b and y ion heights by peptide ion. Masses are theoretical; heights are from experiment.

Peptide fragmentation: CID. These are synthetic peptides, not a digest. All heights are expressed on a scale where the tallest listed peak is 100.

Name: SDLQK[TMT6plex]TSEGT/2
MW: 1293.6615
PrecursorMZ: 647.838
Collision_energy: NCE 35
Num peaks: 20
306.130 5 y3
316.150 5 b3
393.162 12 y4
401.237 5 b5²⁺
426.237 4 y6²⁺
444.209 8 b4
451.761 10 b6²⁺
490.267 11 y7²⁺
494.209 19 y5
495.277 19 b7²⁺
546.809 25 y8²⁺
559.798 100 b8²⁺
588.309 54 b9²⁺
604.322 9 y9²⁺
801.467 55 b5
851.467 29 y6
902.514 45 b6
979.526 6 y7
989.547 28 b7
1118.589 12 b8

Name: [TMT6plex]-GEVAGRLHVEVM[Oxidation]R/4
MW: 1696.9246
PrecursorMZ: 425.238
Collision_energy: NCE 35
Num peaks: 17
325.171 9 y5²⁺
350.540 11 b8³⁺
383.563 6 b9³⁺
395.217 4 y10³⁺
400.235 2 b6²⁺
416.234 15 b2
450.242 4 y7²⁺
456.777 6 b7²⁺
459.600 2 b11³⁺
515.303 9 b3
525.306 100 b8²⁺
550.265 15 y4
556.803 11 y9²⁺
574.841 6 b9²⁺
592.322 11 y10²⁺
639.362 4 b10²⁺
649.334 2 y5

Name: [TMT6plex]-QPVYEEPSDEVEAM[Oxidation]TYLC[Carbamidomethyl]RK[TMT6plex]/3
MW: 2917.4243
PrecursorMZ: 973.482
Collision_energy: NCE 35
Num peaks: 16
358.229 21 b1
376.276 32 y1
554.350 16 b3
644.341 11 y8²⁺
717.413 5 b4
758.397 5 y10²⁺
822.918 16 y11²⁺
846.456 16 b5
923.947 16 y13²⁺
975.498 5 b6
1036.995 5 y15²⁺
1069.603 11 y6
1183.048 11 y17²⁺
1272.085 16 b19²⁺
1274.610 11 b9
1281.109 100 y19²⁺

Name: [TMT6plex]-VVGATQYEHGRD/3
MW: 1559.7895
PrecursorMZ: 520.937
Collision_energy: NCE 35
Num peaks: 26
242.617 25 y4²⁺
290.146 6 y2
307.138 5 y5²⁺
329.239 38 b1
347.167 45 y3
388.670 26 y6²⁺
428.307 23 b2
452.699 14 y7²⁺
484.226 100 y4
485.328 74 b3
503.223 75 y8²⁺
538.741 4 y9²⁺
556.366 99 b4
567.252 5 y10²⁺
607.822 40 b9²⁺
613.269 85 y5
616.786 7 y11²⁺
636.333 9 b10²⁺
657.413 46 b5
714.383 5 b11²⁺
776.332 100 y6
785.472 71 b6
904.391 10 y7
948.535 9 b7
1076.476 1 y9
1077.578 15 b8

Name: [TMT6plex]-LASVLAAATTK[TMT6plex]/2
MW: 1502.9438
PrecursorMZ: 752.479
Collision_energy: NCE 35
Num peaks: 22
343.254 28 b1
376.276 41 y1
414.291 29 b2
477.323 22 y2
501.323 55 b3
502.321 12 y8²⁺
578.371 34 y3
581.356 1 y10²⁺
600.392 74 b4
649.408 45 y4
713.476 66 b5
720.445 89 y5
784.513 50 b6
791.482 74 y6
855.550 35 b7
904.567 100 y7
926.587 27 b8
1003.635 26 y8
1027.635 11 b9
1090.667 37 y9
1128.683 12 b10
1161.704 40 y10

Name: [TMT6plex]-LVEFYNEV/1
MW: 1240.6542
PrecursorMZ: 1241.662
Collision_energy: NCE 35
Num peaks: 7
442.323 14 b2
571.365 43 b3
718.434 46 b4
881.497 54 b5
899.415 1 y7
995.540 48 b6
1124.583 100 b7

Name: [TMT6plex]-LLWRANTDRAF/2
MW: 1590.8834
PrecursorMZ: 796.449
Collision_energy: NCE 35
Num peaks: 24
305.153 1 y5²⁺
343.254 9 b1
393.224 61 y3
456.338 12 b2
475.744 3 y8²⁺
492.303 1 b6²⁺
508.251 3 y4
542.827 6 b7²⁺
568.783 5 y9²⁺
600.340 51 b8²⁺
609.299 7 y5
625.325 8 y10²⁺
642.418 33 b3
678.391 73 b9²⁺
713.909 69 b10²⁺
723.342 68 y6
798.519 4 b4
869.556 4 b5
950.480 2 y8
983.599 3 b6
1084.646 11 b7
1136.560 2 y9
1199.673 100 b8
1249.644 5 y10

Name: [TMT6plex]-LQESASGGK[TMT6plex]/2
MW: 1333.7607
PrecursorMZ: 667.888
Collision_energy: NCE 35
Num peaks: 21
289.179 2 y4²⁺
324.698 4 y5²⁺
343.254 61 b1
368.214 4 y6²⁺
376.276 51 y1
432.735 6 y7²⁺
433.297 27 y2
471.313 61 b2
490.319 53 y3
496.764 10 y8²⁺
577.351 88 y4
600.355 100 b3
648.388 96 y5
687.387 45 b4
735.420 100 y6
758.425 39 b5
845.457 39 b6
864.462 61 y7
902.478 16 b7
959.500 18 b8
992.521 73 y8

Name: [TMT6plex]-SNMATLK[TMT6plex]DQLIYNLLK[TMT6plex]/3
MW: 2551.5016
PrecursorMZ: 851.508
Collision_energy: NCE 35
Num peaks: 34
317.202 4 b1
358.747 4 y4²⁺
376.276 33 y1
431.245 6 b2
489.360 23 y2
562.286 10 b3
602.444 29 y3
617.392 2 y8²⁺
633.323 10 b4
660.373 100 b8²⁺
674.906 2 y9²⁺
716.487 83 y4
724.403 44 b9²⁺
734.370 15 b5
780.945 96 b10²⁺
837.487 63 b11²⁺
879.550 54 y5
910.076 6 y11²⁺
919.018 40 b12²⁺
960.600 13 y12²⁺
976.040 71 b13²⁺
992.634 35 y6
996.119 12 y13²⁺
1032.582 54 b14²⁺
1061.639 10 y14²⁺
1089.124 29 b15²⁺
1105.718 13 y7
1118.661 12 y15²⁺
1204.712 4 b7
1233.777 29 y8
1319.739 6 b8
1348.804 6 y9
1560.882 2 b10
1673.966 2 b11

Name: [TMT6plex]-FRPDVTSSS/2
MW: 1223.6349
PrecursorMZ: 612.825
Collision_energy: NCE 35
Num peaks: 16
193.082 1 y2
373.213 100 b4²⁺
377.239 3 b1
422.748 12 b5²⁺
473.271 10 b6²⁺
480.230 1 y5
516.787 20 b7²⁺
533.340 6 b2
560.303 23 b8²⁺
595.257 12 y6
692.310 4 y7
745.419 8 b4
844.488 4 b5
848.411 2 y8
945.536 5 b6
1032.568 3 b7

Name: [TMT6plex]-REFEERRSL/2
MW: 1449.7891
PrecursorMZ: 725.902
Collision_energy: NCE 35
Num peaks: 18
375.235 12 y3
386.271 24 b1
395.214 1 y6²⁺
396.216 5 b4²⁺
468.749 5 y7²⁺
515.314 21 b2
531.336 42 y4
533.270 4 y8²⁺
538.788 3 b6²⁺
616.839 100 b7²⁺
660.379 88 y5
662.382 37 b3
791.425 68 b4
920.468 42 b5
936.490 20 y7
1065.532 8 y8
1076.569 14 b6
1232.670 2 b7

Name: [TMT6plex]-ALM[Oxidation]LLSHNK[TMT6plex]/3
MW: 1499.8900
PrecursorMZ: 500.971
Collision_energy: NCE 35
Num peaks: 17
301.207 1 b1
314.192 44 y3²⁺
357.708 26 y4²⁺
376.276 68 y1
414.291 12 b2
470.793 84 y6²⁺
490.319 100 y2
506.297 28 b7²⁺
561.327 43 b3
563.318 28 b8²⁺
600.852 6 y8²⁺
627.378 22 y3
674.411 41 b4
714.410 28 y4
787.495 19 b5
827.494 1 y5
874.527 16 b6

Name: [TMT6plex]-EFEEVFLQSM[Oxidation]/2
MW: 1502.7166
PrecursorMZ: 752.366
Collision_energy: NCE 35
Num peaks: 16
253.085 38 y2
359.213 2 b1
381.144 26 y3
494.228 38 y4
506.281 4 b2
635.324 6 b3
641.296 57 y5
740.365 6 y6
764.366 11 b4
863.435 83 b5
869.407 4 y7
998.450 2 y8
1010.503 81 b6
1123.587 85 b7
1251.646 100 b8
1338.678 15 b9

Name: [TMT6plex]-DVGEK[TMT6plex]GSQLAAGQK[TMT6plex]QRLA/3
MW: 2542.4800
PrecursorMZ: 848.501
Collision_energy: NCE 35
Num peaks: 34
345.197 25 b1
359.240 3 y3
444.266 14 b2
487.299 8 y4
501.287 6 b3
515.322 11 y7²⁺
522.808 6 b6²⁺
550.841 6 y8²⁺
566.324 8 b7²⁺
586.359 11 y9²⁺
630.330 58 b4
642.901 14 y10²⁺
686.895 42 b9²⁺
706.930 8 y11²⁺
722.414 53 b10²⁺
750.446 14 y12²⁺
757.933 31 b11²⁺
778.957 11 y13²⁺
786.443 53 b12²⁺
957.586 44 y14²⁺
972.615 8 y6
987.588 6 b5
1022.107 33 y15²⁺
1029.102 8 b14²⁺
1029.637 33 y7
1044.609 6 b6
1050.618 17 y16²⁺
1093.131 11 b15²⁺
1100.152 36 y17²⁺
1100.674 100 y8
1171.711 22 y9
1259.700 3 b8
1284.795 8 y10
1443.821 3 b10